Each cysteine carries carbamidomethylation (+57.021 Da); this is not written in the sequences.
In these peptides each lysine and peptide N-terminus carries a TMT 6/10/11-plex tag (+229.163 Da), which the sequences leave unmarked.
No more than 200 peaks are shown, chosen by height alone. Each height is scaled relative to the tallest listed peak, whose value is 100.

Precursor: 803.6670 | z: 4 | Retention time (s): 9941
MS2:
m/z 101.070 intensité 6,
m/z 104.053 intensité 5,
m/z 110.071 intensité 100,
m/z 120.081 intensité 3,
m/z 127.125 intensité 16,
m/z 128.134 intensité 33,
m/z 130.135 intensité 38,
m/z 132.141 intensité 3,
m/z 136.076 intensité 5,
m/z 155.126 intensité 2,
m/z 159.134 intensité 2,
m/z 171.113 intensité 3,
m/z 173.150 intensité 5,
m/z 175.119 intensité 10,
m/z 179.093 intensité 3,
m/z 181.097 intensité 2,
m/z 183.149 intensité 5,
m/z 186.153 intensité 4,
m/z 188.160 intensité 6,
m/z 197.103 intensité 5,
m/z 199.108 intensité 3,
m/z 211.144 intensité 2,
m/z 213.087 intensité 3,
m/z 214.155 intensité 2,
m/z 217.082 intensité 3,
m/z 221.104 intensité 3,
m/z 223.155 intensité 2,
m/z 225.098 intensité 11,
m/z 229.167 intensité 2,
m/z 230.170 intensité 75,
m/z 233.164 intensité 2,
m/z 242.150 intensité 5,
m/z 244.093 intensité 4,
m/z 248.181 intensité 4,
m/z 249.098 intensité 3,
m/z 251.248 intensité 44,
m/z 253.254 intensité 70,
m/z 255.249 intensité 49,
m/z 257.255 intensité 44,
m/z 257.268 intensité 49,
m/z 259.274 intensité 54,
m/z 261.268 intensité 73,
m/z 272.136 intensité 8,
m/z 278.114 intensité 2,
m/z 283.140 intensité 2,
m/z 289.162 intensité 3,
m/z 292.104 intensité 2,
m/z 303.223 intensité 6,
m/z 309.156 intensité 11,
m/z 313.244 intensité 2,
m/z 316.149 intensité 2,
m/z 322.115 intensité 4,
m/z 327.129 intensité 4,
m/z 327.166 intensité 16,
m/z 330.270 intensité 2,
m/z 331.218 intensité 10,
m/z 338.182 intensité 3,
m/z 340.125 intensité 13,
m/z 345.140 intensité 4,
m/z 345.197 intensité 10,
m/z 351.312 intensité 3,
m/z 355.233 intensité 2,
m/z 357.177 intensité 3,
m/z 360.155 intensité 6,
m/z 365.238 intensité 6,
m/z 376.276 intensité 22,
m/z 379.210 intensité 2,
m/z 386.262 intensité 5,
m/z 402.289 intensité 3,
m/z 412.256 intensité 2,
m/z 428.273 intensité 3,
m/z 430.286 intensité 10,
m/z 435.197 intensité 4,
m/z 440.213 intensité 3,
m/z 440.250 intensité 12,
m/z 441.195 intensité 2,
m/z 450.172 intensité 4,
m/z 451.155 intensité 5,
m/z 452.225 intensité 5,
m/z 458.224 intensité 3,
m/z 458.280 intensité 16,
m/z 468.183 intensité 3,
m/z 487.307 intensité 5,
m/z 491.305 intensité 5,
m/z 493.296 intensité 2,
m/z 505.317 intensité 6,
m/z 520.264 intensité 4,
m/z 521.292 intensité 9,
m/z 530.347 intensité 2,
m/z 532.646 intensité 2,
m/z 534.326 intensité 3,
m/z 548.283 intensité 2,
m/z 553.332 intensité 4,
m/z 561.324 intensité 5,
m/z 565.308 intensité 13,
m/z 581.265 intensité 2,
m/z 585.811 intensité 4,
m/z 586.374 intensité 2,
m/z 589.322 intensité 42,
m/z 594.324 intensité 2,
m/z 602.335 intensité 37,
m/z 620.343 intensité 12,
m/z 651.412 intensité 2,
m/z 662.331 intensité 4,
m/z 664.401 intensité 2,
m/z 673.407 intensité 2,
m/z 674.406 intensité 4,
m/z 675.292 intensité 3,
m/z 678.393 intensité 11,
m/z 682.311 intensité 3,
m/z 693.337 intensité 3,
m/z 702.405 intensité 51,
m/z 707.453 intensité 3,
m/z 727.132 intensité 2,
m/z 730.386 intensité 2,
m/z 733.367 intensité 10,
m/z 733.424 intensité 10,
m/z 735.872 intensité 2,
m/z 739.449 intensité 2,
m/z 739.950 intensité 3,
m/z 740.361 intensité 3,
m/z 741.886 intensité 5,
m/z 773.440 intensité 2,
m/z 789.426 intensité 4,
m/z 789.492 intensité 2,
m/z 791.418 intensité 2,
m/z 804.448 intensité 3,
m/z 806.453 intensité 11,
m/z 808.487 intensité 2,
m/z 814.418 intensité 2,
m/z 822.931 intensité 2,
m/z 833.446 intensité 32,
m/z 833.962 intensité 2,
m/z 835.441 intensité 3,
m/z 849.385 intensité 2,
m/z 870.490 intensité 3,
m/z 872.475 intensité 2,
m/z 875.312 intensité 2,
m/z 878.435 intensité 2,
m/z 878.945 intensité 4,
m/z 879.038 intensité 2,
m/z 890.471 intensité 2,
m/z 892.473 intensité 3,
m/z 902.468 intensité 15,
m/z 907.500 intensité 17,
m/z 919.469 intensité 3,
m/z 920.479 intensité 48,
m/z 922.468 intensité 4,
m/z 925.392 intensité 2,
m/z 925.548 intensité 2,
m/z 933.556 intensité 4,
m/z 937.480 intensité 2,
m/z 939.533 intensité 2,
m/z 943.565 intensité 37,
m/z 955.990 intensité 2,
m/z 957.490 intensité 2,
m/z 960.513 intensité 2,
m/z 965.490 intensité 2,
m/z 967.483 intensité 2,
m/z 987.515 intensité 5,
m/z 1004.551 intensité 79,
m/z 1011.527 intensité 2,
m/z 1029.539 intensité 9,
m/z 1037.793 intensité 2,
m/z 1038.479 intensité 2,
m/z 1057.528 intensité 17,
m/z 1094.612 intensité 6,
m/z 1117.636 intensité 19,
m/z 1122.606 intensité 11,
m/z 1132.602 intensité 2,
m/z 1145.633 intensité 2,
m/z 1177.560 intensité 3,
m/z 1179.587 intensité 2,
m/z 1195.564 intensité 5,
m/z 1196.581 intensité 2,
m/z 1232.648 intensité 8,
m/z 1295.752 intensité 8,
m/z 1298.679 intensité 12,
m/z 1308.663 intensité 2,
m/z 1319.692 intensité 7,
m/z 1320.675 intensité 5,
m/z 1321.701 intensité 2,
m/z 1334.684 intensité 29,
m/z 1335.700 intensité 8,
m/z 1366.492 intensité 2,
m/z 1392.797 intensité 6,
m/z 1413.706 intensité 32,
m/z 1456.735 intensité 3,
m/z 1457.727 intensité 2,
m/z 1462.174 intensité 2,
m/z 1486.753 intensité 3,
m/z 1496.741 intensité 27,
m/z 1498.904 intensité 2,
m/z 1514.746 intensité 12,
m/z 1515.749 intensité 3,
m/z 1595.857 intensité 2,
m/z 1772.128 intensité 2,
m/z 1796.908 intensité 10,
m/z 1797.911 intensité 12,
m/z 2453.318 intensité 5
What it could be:
#1 DLMLMSHLQDTIQHSDIPTQILYNR	99%
Modifications: only the fixed ones; Molecular formula: C137[13C]4H228N37[15N]O43S2; Precursor mass error: +0.6 ppm; Share of listed intensity explained: 51%; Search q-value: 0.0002; Measured neutral mass: 3210.639 Da; Order not fixed by the main ion series: Q13-H14, S15-D16
Explained peaks: 101.070 imm. Q | 104.053 imm. M | 110.071 imm. H | 127.125 reporter | 128.134 reporter | 130.135 reporter | 136.076 imm. Y | 171.113 internal-PT-CO | 175.119 y1 | 181.097 internal-PT-H2O | 183.149 internal-IP-CO | 197.103 internal-SH-CO | 199.108 internal-PT | 211.144 internal-IP | 214.155 internal-LQ-CO | 217.082 internal-DT | 225.098 internal-SH | 230.170 whole tag | 242.150 internal-LQ | 244.093 internal-QD | 272.136 y2-NH3 | 278.114 internal-YN | 289.162 y2 | 309.156 internal-PTQ-H2O | 316.149 internal-SDI | 322.115 internal-HSD-H2O | 327.129 internal-QDT-H2O | 327.166 internal-PTQ | 338.182 internal-SHL | 340.125 internal-HSD | 345.140 internal-QDT | 345.197 b1 | 355.233 internal-QIL | 357.177 internal-LQD | 379.210 internal-HLQ | 430.286 a2 | 435.197 y3-NH3 | 440.250 internal-IPTQ | 452.225 y3 | 458.224 internal-LQDT | 458.280 b2 | 468.183 internal-QHSD | 520.264 b7-H2O++ | 548.283 y4-NH3 | 553.332 internal-PTQIL | 561.324 a3 | 565.308 y4 | 585.811 b8++ | 589.322 b3 | 674.406 a4 | 678.393 y5 | 702.405 b4 | 789.426 y6-NH3 | 806.453 y6 | 814.418 b12++ | 833.446 b5 | 890.471 y7-NH3 | 902.468 b6-H2O | 907.500 y7 | 920.479 b6 | 957.490 y16++ | 1004.551 y8 | 1029.539 a7 | 1057.528 b7 | 1117.636 y9 | 1298.679 b9 | 1319.692 y11 | 1413.706 b10 | 1486.753 a11 | 1496.741 b11-H2O | 1514.746 b11 | 1515.749 b11 13C

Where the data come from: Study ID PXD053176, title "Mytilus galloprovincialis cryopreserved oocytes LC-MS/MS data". The sample was obtained from Mytilus galloprovincialis. Sample conditions: material: oocytes; multiplexed conditions: seawater control, DMSO 1.5 M, ethylene glycol 1.5 M, each cryoprotectant with flash freezing or monitored slow freezing; fraction: 6. Digested with trypsin. Tandem mass spectra were obtained on LTQ Orbitrap Elite.